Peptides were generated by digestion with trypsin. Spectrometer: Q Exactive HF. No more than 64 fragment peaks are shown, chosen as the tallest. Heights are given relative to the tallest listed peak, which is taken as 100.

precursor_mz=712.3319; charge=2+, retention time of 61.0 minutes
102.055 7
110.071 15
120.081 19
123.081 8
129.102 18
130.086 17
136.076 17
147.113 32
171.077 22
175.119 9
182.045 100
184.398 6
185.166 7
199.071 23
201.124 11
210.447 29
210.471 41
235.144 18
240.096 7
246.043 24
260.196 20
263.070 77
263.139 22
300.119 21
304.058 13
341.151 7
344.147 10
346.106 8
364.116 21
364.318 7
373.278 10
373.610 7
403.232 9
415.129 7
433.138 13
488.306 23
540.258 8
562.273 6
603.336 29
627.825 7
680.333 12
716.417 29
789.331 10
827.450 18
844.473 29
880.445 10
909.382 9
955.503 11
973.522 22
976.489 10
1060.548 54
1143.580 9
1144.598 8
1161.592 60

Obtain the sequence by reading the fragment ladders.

Given a precursor m/z of 712.3319 and a charge of 2+, the neutral mass equals 1422.649 Da.

y ions: C-terminus first, starting mass water plus a proton (19.018):
y1 147.113: +128.095 = K
y2 260.196: +113.083 = L/I
y3 373.278: +113.082 = L/I
y4 488.306: +115.028 = D
y5 603.336: +115.030 = D
y6 716.417: +113.081 = L/I
y7 844.473: +128.056 = Q
y8 973.522: +129.049 = E
y9 1060.548: +87.026 = S
y10 1161.592: +101.044 = T
From the final y ion to the full peptide (MH+): 262.06 = possibly D + M(+15.99), or M + M (order not shown)

Reading the b ions from the N-terminus, with a proton (1.007) as the start:
b2 263.070: +262.063 = possibly D + M(+15.99), or M + M (order not shown)
b3 364.116: +101.046 = T

Together the steps give <gap 262.063>TSEQLDDLLK, with each open stretch written as its mass. Any L could be I.

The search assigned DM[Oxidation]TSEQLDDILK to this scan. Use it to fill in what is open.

DM[Oxidation] accounts for the 262.063 gap (calc. 262.062).
Whole peptide: calculated 1422.655 Da, measured 1422.649.

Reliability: 0.99
Ion assignments:
ion	m/z
Imm-E	102.06
y1-H2O	129.10
y1-NH3	130.09
y1	147.11
b2-CH4SO	199.07
y2	260.20
b2	263.07
b3-CH4SO	300.12
internal LDD	344.15
b3-H2O	346.11
b3	364.12
y3	373.28
b4-H2O	433.14
y4	488.31
y5	603.34
p-CH4SO²⁺	680.33
y6	716.42
y7-NH3	827.45
y7	844.47
y8-H2O	955.50
y8	973.52
y9	1060.55
y10-H2O	1143.58
y10	1161.59